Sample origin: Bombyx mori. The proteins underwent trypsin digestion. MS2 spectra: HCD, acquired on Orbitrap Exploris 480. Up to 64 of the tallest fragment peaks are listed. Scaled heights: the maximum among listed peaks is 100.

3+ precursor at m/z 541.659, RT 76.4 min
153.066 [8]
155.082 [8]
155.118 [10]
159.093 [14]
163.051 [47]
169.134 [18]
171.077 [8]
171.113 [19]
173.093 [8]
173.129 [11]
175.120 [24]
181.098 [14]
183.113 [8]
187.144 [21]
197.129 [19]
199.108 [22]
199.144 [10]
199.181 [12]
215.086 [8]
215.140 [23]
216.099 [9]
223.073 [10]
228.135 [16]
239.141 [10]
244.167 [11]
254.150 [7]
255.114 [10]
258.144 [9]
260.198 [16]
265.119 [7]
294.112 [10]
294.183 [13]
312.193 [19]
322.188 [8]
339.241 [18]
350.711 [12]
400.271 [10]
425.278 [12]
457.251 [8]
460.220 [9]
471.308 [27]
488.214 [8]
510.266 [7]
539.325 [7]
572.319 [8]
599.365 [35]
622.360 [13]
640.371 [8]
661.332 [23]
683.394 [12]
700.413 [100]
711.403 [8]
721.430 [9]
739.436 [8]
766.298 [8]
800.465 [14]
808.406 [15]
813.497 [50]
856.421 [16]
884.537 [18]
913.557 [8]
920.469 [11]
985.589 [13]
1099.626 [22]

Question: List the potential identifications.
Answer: VPTLINTAITQARPK (confidence 99%)

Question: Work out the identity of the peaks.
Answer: a2+ at 169.134; b2+ at 197.129; y2+ at 244.167; int. PTL-H2O at 294.183; int. PTL at 312.193; y6++ at 350.711; y3+ at 400.271; int. PTLI at 425.278; int. TQAR at 457.251; y4+ at 471.308; int. PTLIN at 539.325; y5+ at 599.365; int. PTLINT at 640.371; y6-NH3+ at 683.394; y6+ at 700.413; b7-H2O+ at 721.430; b7+ at 739.436; y7+ at 813.497; y8+ at 884.537; y9+ at 985.589; y10+ at 1099.626